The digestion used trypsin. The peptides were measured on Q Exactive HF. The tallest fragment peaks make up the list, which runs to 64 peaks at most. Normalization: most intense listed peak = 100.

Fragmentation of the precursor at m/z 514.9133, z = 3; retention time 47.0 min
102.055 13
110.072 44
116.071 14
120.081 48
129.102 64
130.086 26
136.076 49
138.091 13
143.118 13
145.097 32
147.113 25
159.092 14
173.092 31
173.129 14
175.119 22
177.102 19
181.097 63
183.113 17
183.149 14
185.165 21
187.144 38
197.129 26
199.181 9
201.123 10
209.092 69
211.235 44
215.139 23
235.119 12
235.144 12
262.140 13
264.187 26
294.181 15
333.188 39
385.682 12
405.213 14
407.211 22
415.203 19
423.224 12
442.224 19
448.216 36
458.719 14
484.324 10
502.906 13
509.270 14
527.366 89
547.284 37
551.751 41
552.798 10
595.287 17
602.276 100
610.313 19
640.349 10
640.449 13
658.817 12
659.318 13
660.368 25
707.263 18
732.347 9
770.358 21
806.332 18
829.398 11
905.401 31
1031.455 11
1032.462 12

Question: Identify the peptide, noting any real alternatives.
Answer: {"EPITADSPHFWDK": 0.99}

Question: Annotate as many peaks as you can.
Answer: 602.276 -> y10²⁺ | 209.092 -> b2-H2O | 129.102 -> y1-H2O | 120.081 -> immonium F | 110.072 -> immonium H | 551.751 -> y9²⁺ | 448.216 -> y3 | 130.086 -> y1-NH3 | 147.113 -> y1 | 415.203 -> y6²⁺ | 595.287 -> y4 | 159.092 -> immonium W | 458.719 -> y7²⁺ | 659.318 -> y11²⁺ 13C | 262.140 -> y2 | 102.055 -> a1 | 1032.462 -> y8 13C | 423.224 -> b4-H2O | 658.817 -> y11²⁺ | 829.398 -> y6 | 1031.455 -> y8 | 732.347 -> y5

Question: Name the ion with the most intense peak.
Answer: m/z: 602.276 | Ion: y10²⁺ | Description: the last 10 residues (TADSPHFWDK), charge 2+